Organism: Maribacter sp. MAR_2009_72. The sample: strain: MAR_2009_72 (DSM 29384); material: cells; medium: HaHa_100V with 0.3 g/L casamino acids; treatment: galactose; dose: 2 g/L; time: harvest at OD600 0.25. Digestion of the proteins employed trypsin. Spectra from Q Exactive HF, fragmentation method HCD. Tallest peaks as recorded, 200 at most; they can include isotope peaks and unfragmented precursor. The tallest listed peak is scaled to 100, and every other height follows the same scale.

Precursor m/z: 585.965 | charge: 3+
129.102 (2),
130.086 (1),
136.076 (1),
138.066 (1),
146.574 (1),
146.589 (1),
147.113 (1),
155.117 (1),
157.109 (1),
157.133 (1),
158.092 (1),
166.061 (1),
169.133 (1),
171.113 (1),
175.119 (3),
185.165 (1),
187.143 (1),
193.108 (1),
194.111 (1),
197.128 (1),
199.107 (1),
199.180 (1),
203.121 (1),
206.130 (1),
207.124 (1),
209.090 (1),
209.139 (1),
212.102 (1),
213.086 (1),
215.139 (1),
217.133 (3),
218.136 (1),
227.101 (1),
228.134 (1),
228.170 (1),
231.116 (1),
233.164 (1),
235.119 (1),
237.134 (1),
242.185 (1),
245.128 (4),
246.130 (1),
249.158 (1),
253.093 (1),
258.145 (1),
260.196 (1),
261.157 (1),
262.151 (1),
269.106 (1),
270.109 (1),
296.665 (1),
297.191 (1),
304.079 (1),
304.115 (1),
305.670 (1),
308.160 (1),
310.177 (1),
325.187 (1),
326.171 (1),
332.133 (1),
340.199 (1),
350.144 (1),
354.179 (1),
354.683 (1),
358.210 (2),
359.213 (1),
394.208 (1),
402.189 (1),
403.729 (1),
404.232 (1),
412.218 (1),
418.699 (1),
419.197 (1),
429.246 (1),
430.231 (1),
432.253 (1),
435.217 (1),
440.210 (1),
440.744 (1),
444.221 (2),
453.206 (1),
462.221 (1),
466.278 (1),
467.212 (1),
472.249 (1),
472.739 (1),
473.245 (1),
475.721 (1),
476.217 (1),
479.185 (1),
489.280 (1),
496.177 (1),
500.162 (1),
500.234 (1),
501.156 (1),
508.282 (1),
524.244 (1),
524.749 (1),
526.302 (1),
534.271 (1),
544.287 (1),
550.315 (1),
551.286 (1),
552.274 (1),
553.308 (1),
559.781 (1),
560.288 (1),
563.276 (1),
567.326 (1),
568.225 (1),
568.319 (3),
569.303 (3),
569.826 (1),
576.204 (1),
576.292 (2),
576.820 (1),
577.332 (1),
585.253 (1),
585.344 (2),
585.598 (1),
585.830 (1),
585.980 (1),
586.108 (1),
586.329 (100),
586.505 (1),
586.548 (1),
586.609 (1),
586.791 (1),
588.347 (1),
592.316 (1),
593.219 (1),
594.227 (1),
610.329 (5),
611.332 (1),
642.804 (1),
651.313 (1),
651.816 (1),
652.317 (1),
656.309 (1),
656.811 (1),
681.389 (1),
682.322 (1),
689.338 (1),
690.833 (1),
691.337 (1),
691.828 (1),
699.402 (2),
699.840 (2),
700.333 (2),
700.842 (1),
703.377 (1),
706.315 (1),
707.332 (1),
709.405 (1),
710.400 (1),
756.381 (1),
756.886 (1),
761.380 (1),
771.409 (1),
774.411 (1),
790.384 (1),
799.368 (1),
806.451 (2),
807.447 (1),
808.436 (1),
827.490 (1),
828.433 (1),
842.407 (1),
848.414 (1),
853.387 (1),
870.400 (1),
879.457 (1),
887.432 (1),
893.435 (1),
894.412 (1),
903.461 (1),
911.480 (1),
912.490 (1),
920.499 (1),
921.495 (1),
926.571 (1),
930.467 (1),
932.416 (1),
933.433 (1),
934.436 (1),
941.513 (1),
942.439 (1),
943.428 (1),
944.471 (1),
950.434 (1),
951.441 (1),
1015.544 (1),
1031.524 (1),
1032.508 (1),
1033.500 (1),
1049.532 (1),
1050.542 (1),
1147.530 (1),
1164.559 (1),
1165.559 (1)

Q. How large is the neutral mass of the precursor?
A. Subtract 1.00728 from the m/z and multiply the result by 3: 1754.873 Da.

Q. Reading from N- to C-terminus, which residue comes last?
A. R (arginine).

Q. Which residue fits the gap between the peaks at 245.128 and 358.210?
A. A residue mass of 113.084, that of leucine or isoleucine (L/I), matches the observed gap of 113.082.

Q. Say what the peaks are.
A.
610.329 y5
245.128 b2
217.133 a2
175.119 y1
699.840 y12^2+
358.210 b3
806.451 y7
950.434 b8
235.119 internal-PH
651.313 y11^2+
611.332 y5 M+1
475.721 b8^2+
1164.559 y10
136.076 imm Y
169.133 internal-PV-CO
403.729 y7^2+
524.244 b9^2+
920.499 y8
807.447 y7 M+1
354.179 b6^2+
212.102 internal-NP
651.816 y11^2+ M+1
951.441 b8 M+1
553.308 y4
350.144 internal-PHD
1032.508 y9-NH3
1049.532 y9
418.699 b7^2+
253.093 internal-HD
691.337 y12-H2O^2+ M+1
1165.559 y10 M+1
246.130 b2 M+1
921.495 y8 M+1
756.381 y13^2+
756.886 y13^2+ M+1
404.232 y7^2+ M+1
479.185 internal-PHDE
218.136 a2 M+1
233.164 internal-FI-CO
690.833 y12-H2O^2+
652.317 y11^2+ M+2
467.212 b8-NH3^2+
1050.542 y9 M+1
440.210 internal-ENPV
466.278 y3
305.670 y5^2+
207.124 internal-PH-CO
1147.530 y10-NH3
197.128 internal-PV
524.749 b9^2+ M+1
158.092 y1-NH3
157.109 y1-H2O
359.213 b3 M+1
689.338 b6-H2O
642.804 y11-NH3^2+
261.157 internal-FI
419.197 b7^2+ M+1
496.177 internal-HDEN
1031.524 y9-H2O
354.683 b6^2+ M+1
296.665 b5^2+
340.199 b3-H2O
932.416 b8-H2O
903.461 y8-NH3

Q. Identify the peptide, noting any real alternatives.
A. PFIPHDENPVGSYKR
Certainty: 0.99

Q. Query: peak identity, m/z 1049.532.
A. The ion y9 gives the peak at m/z 1049.532; it corresponds to the last 9 residues (ENPVGSYKR), charge 1+.

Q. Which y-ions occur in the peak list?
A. y1, y3, y4, y5, y7, y8, y9, y10, y11, y12 and y13.